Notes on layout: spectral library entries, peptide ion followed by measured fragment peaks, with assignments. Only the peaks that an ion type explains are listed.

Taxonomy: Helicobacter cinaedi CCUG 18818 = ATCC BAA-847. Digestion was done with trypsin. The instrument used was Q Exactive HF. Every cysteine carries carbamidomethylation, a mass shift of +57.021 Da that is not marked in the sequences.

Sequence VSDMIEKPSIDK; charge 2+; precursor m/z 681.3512
104.053=169 <imm. M>
129.102=438 <y1-H2O>
130.086=174 <y1-NH3>
147.112=265 <y1>
159.113=253 <a2>
169.098=54 <b2-H2O>
185.091=55 <int. PS>
187.107=129 <b2>
219.080=86 <int. DM-CO>
240.134=158 <int. EK-H2O>
247.073=77 <int. DM>
258.144=67 <int. EK>
262.138=271 <y2>
284.123=248 <b3-H2O>
302.134=671 <b3>
334.107=320 <int. SDM>
405.180=100 <a4>
413.204=161 <int. PSID>
433.173=126 <b4>
447.187=109 <int. SDMI>
518.265=80 <a5>
530.787=178 <y9++>
541.302=164 <y5-H2O>
546.259=67 <b5>
559.308=999 <y5>
588.305=130 <y10++>
631.812=254 <y11++>
669.383=72 <y6-H2O>
798.431=204 <y7-H2O>
816.443=671 <y7>
929.523=452 <y8>
1060.566=132 <y9>
1175.582=233 <y10>
1262.625=131 <y11>
Confidence: 0.99

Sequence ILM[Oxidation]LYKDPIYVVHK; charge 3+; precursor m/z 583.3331
110.072=668 <imm. H>
129.102=695 <y1-H2O>
130.086=145 <y1-NH3>
136.076=532 <imm. Y>
147.113=155 <y1>
183.149=244 <int. PI-CO>
199.180=999 <a2>
211.144=125 <int. PI>
227.175=334 <b2>
233.131=298 <int. LM[Oxidation]-CO>
237.135=304 <int. VH>
261.127=340 <int. LM[Oxidation]>
263.139=115 <int. YV>
266.161=536 <y2-H2O>
284.171=738 <y2>
292.166=160 <int. YK>
310.213=116 <b3-CH4SO>
326.171=91 <int. DPI>
336.203=122 <int. VVH>
365.229=98 <y3-H2O>
374.209=475 <b3>
383.239=434 <y3>
407.193=150 <int. YKD>
424.190=143 <int. M[Oxidation]LY>
428.259=153 <y7++>
473.276=150 <int. PIYV>
482.307=259 <y4>
487.290=87 <b4>
520.276=139 <int. LYKD>
572.346=116 <int. PIYVV>
645.373=896 <y5>
709.403=108 <int. PIYVVH>
758.456=94 <y6>
761.406=144 <y12++>
829.477=89 <b7-CH4SO>
855.512=543 <y7>
893.475=293 <b7>
970.533=257 <y8>
1098.623=103 <y9>
1099.625=123 <y9 13C>
Confidence: 0.99

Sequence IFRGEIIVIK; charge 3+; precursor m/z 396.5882
102.056=81 <imm. E>
120.081=668 <imm. F>
129.102=633 <y1-H2O>
130.086=475 <y1-NH3>
147.113=776 <y1>
242.188=100 <y2-H2O>
260.197=572 <y2>
359.265=135 <y3>
472.345=126 <y4>
490.243=159 <int. FRGE>
537.837=333 <y9++>
575.330=290 <a5>
603.325=999 <b5>
688.412=174 <a6>
716.407=952 <b6>
829.488=86 <b7>
900.570=170 <a8>
928.553=195 <b8>
Confidence: 0.99

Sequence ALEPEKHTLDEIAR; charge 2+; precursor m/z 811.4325
102.055=35 <imm. E>
110.072=38 <imm. H>
157.134=357 <a2>
158.092=125 <y1-NH3>
175.119=127 <y1>
185.128=297 <b2>
199.108=85 <int. EP-CO>
227.102=221 <int. EP>
240.135=93 <int. EK-H2O>
246.156=47 <y2>
258.145=37 <int. EK>
314.172=49 <b3>
355.198=281 <int. PEK>
359.240=95 <y3>
477.753=94 <y8++>
488.282=314 <y4>
532.801=64 <y9-H2O++>
541.802=173 <y9++>
597.319=29 <y10-H2O++>
603.304=124 <y5>
606.324=32 <y10++>
645.846=155 <y11-H2O++>
654.849=999 <y11++>
710.367=326 <y12-H2O++>
716.395=166 <y6>
719.374=64 <y12++>
775.907=32 <y13++>
776.411=39 <y13++ 13C>
787.411=84 <b7-H2O>
802.425=129 <parent-H2O++>
817.441=500 <y7>
936.495=60 <y8-H2O>
954.501=863 <y8>
1082.597=180 <y9>
1134.587=83 <b10>
1211.648=80 <y10>
1291.675=35 <y11-NH3>
1308.693=519 <y11>
Confidence: 0.99

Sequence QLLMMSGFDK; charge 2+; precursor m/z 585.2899
104.053=178 <imm. M>
120.081=720 <imm. F>
129.102=751 <y1-H2O>
130.087=322 <y1-NH3>
147.113=514 <y1>
214.155=720 <a2>
217.136=154 <int. LM-CO>
219.081=98 <int. MS>
224.139=456 <b2-H2O>
225.120=128 <b2-NH3>
242.150=277 <b2>
244.131=101 <y2-H2O>
245.133=106 <int. LM>
262.139=456 <y2>
337.223=254 <b3-H2O>
338.206=447 <b3-NH3>
355.233=166 <b3>
407.155=232 <int. SGFD>
409.207=179 <y3>
466.232=328 <y4>
468.263=153 <b4-H2O>
553.261=829 <y5>
576.286=242 <parent-H2O++>
684.302=999 <y6>
743.363=106 <b7-H2O>
815.342=877 <y7>
928.425=768 <y8>
1041.516=95 <y9>
Confidence: 0.99

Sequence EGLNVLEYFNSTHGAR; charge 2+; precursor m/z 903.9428
110.072=65 <imm. H>
136.076=54 <imm. Y>
169.061=61 <b2-H2O>
175.119=99 <y1>
186.124=137 <int. NV-CO>
187.071=141 <b2>
214.119=123 <int. NV>
228.134=191 <int. LN>
243.135=63 <int. LE>
282.145=118 <b3-H2O>
285.156=88 <int. GLN>
300.155=119 <b3>
303.177=161 <y3>
327.203=94 <int. LNV>
384.224=65 <int. GLNV>
396.187=295 <b4-H2O>
397.171=123 <b4-NH3>
414.198=213 <b4>
440.238=140 <y4>
485.272=94 <a5>
495.256=367 <b5-H2O>
496.245=180 <b5-NH3>
513.267=181 <b5>
541.281=97 <y5>
628.318=164 <y6>
742.359=281 <y7>
889.427=519 <y8>
1035.462=74 <y9-NH3>
1052.490=814 <y9>
1163.520=102 <y10-H2O>
1164.522=114 <y10-H2O 13C>
1181.533=958 <y10>
1277.594=91 <y11-NH3>
1294.619=999 <y11>
1393.686=184 <y12>
1507.726=67 <y13>
Confidence: 0.99